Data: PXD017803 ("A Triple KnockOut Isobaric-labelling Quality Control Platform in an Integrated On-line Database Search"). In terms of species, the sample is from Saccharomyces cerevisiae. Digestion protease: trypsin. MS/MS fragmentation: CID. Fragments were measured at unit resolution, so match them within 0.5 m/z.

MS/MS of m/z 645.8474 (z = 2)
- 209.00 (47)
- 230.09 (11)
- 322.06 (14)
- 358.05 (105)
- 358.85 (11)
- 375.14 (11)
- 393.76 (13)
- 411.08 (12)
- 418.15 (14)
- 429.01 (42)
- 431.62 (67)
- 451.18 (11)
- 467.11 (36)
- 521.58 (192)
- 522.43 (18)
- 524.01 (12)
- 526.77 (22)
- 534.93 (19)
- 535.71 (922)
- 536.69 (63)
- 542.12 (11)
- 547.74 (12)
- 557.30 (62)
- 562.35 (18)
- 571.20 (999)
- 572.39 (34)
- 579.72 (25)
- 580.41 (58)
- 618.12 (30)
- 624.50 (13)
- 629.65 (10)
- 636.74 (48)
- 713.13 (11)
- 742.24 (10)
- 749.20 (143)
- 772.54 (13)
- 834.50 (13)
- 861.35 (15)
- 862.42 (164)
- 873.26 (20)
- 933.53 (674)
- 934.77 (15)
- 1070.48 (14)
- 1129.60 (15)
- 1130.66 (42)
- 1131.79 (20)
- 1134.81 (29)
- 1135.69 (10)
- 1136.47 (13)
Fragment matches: {"358.05": "y3", "429.01": "y4", "873.26": "y8", "618.12": "b3", "749.20": "b4", "862.42": "b5", "933.53": "b6", "535.71": "b7²⁺", "571.20": "b8²⁺", "636.74": "parent-H2O²⁺"}
Candidates, best first:
- [iTRAQ8plex]-LEAMLAHAM: 0.99
PTMs: an iTRAQ 8-plex tag on the N-terminus
Precursor mass error: +1.8 ppm
Bond coverage: 7 of 8
Protein: Chorismate synthase ARO2 (ARO2, P28777)
Protein positions: 238-246
Cleavage: one end was not made by the enzyme
Residues the ladder does not order: E2-A3